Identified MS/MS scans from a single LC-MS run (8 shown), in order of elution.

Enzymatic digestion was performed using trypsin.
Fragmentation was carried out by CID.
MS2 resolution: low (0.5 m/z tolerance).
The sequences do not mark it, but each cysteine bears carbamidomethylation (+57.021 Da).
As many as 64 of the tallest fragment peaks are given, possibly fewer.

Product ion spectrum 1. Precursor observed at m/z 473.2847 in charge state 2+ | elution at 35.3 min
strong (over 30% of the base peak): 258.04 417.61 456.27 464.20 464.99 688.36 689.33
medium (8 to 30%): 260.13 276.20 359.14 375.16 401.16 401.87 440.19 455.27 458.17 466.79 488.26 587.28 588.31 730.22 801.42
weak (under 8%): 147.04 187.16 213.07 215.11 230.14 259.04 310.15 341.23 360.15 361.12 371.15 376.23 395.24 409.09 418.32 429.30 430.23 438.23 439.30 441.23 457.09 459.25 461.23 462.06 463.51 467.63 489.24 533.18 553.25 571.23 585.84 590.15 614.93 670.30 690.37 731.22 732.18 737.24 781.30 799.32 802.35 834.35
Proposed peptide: SGITVIVEK - 99%
Modified residues: none | Mass error: +0.6 ppm | Explained intensity: 57% | Bonds covered: 7 of 8 | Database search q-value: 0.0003 | Observed mass: 944.555 Da
Peaks accounted for:
- y1, 147.04
- y2, 276.20
- y3, 375.16
- y4, 488.26
- y5, 587.28
- y6, 688.36
- y7, 801.42
- y7^2+, 401.16
- b3, 258.04
- b4, 359.14
- b5, 458.17
- b6, 571.23
- b8, 799.32
- b5-H2O, 440.19
- b6-H2O, 553.25
- b8-H2O, 781.30
- a3, 230.14
- parent-H2O^2+, 464.20
- b4 iso1, 360.15
- y3 iso1, 376.23
- b5-H2O iso1, 441.23
- y4 iso1, 489.24
- y5 iso1, 588.31
- y6 iso1, 689.33
- y7 iso1, 802.35

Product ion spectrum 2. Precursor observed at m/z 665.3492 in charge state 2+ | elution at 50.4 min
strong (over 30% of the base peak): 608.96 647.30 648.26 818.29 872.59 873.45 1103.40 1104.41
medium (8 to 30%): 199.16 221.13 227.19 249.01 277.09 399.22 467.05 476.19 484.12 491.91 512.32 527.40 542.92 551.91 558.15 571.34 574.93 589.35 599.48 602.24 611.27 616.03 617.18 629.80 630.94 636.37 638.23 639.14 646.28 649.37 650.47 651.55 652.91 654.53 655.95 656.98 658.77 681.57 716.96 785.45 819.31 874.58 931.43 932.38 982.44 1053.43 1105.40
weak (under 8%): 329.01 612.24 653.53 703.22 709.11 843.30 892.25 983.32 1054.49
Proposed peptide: ILGDIDNLAEEK - 99%
Modified residues: none | Mass error: +1.1 ppm | Explained intensity: 29% | Bonds covered: 8 of 11 | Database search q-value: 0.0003 | Observed mass: 1328.684 Da
Peaks accounted for:
- y4, 476.19
- y5, 589.35
- y6, 703.22
- y7, 818.29
- y8, 931.43
- y10, 1103.40
- y11^2+, 608.96
- b2, 227.19
- b4, 399.22
- b5, 512.32
- b10, 1054.49
- a2, 199.16
- y7 iso1, 819.31
- y10 iso1, 1104.41

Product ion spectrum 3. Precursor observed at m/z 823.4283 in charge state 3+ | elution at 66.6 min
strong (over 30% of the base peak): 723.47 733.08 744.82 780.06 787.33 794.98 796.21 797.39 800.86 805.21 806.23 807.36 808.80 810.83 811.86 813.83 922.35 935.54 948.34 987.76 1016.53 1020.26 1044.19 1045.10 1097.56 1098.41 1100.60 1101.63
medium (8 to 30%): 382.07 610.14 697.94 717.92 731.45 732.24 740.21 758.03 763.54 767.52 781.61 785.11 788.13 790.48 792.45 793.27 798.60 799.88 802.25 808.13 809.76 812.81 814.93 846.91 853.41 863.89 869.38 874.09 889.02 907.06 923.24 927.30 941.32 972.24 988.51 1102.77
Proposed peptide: MHLIDISNKPQWFLEVSPEGK - 98%
Modified residues: none | Mass error: +2.5 ppm | Explained intensity: 19% | Bonds covered: 9 of 20 | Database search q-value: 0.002 | Observed mass: 2467.263 Da
Peaks accounted for:
- y17^2+, 987.76
- y18^2+, 1044.19
- y19^2+, 1100.60
- y20^3+, 780.06
- b3, 382.07
- b5, 610.14
- b6, 723.47
- b12^2+, 732.24
- b15^2+, 927.30
- b17^2+, 1020.26
- b7-H2O, 792.45

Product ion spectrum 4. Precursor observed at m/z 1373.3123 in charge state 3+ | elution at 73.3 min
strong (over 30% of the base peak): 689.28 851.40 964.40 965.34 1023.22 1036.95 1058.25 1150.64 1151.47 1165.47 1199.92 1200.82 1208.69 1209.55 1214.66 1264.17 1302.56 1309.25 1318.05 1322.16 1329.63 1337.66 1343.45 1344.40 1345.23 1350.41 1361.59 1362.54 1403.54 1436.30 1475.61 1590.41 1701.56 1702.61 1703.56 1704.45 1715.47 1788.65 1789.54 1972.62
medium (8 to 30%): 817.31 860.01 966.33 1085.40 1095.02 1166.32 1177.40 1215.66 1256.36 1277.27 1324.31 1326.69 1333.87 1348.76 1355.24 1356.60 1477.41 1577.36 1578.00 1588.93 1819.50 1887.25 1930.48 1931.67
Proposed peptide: AYASNMGGYKNEGFVEVLAAQQSPENPNWFQGTADAVR isolated at M+1 - 90%
Modified residues: none | Explained intensity: 37% | Bonds covered: 12 of 37 | Observed mass: 4116.915 Da (M+1 peak)
Peaks accounted for:
- y7, 689.28
- y8, 817.31
- y9, 964.40
- y12, 1361.59
- y13, 1475.61
- y15, 1701.56
- y16, 1788.65
- y19^2+, 1058.25
- y22^2+, 1199.92
- b13, 1343.45
- b16^2+, 860.01
- b20^2+, 1036.95
- b22^2+, 1165.47
- b23^2+, 1208.69
- b29^2+, 1577.36
- b35^2+, 1887.25
- y20-NH3^2+ or y20-H2O^2+, 1085.40
- y21^2+ or y10, 1150.64
- y9 iso1, 965.34
- b13 iso1, 1344.40
- y12 iso1, 1362.54
- y16 iso1, 1789.54

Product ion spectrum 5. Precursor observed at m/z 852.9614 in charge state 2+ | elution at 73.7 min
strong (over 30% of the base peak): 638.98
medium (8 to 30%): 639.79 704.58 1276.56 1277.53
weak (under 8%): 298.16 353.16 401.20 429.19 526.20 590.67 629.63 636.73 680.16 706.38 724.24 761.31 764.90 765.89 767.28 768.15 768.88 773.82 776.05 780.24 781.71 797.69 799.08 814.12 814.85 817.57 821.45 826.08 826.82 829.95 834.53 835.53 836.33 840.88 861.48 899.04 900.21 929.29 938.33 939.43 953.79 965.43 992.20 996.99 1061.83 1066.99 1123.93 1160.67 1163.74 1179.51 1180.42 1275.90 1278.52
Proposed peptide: LALMPPGSPSGLFYVR - 90%
Modified residues: none | Mass error: +0.8 ppm | Explained intensity: 57% | Bonds covered: 4 of 15 | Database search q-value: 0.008 | Observed mass: 1703.908 Da
Peaks accounted for:
- y8, 938.33
- y11, 1179.51
- y11^2+, 590.67
- y12, 1276.56
- y12^2+, 638.98
- y13^2+, 704.58
- b3, 298.16
- b4, 429.19
- b8, 767.28
- y8 iso1, 939.43

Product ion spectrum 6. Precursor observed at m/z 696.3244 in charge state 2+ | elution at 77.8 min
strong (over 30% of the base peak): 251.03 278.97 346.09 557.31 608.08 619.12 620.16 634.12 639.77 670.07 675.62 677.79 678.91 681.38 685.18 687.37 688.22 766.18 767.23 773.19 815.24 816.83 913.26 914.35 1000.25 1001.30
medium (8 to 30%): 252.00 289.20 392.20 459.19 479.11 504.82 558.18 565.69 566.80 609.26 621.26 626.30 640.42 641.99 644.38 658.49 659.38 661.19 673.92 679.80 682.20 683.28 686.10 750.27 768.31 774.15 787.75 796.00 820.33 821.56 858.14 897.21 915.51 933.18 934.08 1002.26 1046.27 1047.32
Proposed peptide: DYLSFFCLGNR - 99%
Modified residues: only the fixed ones | Mass error: +0.2 ppm | Explained intensity: 43% | Bonds covered: 7 of 10 | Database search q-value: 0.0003 | Observed mass: 1390.634 Da
Peaks accounted for:
- y3, 346.09
- y4, 459.19
- y5, 619.12
- y6, 766.18
- y7, 913.26
- y8, 1000.25
- y9^2+, 557.31
- b2, 278.97
- b4, 479.11
- b6, 773.19
- b7, 933.18
- b8, 1046.27
- b5-H2O, 608.08
- a2, 251.03
- parent-H2O^2+, 687.37
- b5-H2O iso1, 609.26
- y5 iso1, 620.16
- y6 iso1, 767.23
- b6 iso1, 774.15
- y7 iso1, 914.35
- y8 iso1, 1001.30

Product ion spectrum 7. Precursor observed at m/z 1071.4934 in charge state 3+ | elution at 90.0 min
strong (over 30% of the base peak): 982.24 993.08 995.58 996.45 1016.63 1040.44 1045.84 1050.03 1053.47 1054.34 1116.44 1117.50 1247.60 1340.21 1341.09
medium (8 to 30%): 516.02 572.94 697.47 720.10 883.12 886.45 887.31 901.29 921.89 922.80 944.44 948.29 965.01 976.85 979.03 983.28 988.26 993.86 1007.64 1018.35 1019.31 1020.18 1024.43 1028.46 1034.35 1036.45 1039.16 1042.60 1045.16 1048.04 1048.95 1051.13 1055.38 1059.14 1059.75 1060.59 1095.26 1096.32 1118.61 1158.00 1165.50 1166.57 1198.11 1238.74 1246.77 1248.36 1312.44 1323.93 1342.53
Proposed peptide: (pyro)-QGDSYGEYVLQFADDFSYKDPVDGSVVTK - 90%
Modified residues: cyclisation to pyroglutamate on the N-terminus | Mass error: +2.3 ppm | Explained intensity: 31% | Bonds covered: 11 of 28 | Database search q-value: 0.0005 | Observed mass: 3211.458 Da
Peaks accounted for:
- y10, 1016.63
- y16^2+, 886.45
- y17^2+, 921.89
- y18^2+, 995.58
- y19^2+, 1059.75
- y20^2+, 1116.44
- y21^2+, 1165.50
- y22^2+, 1247.60
- y24^2+, 1340.21
- y25^3+, 948.29
- b7, 720.10
- b8, 883.12
- b9, 982.24
- b23^2+, 1312.44
- b9 iso1, 983.28

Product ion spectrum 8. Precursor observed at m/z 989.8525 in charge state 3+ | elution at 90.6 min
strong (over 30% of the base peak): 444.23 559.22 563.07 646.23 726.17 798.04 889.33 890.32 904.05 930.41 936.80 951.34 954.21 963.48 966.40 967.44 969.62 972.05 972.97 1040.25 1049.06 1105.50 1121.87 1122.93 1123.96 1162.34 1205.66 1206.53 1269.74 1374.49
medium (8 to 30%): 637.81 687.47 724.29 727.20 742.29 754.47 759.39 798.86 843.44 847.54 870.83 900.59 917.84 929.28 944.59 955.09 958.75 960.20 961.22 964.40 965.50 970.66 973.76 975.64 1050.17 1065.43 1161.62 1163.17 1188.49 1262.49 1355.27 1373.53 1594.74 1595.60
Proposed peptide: ALSSAYMPIGAVLVSPEITEVIYSQSNK - 90%
Modified residues: none | Mass error: +1.5 ppm | Explained intensity: 30% | Bonds covered: 11 of 27 | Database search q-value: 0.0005 | Observed mass: 2966.536 Da
Peaks accounted for:
- y5, 563.07
- y6, 726.17
- y13^2+, 754.47
- y14, 1594.74
- y14^2+, 798.04
- y15^2+, 847.54
- y16^2+, 904.05
- y21^2+, 1122.93
- y22^2+, 1188.49
- y23^2+, 1269.74
- b7, 724.29
- b12, 1161.62
- b14^2+, 687.47
- b18^2+, 900.59
- b19^2+, 951.34
- b22^2+, 1121.87
- y17-H2O^2+, 944.59
- y6 iso1, 727.20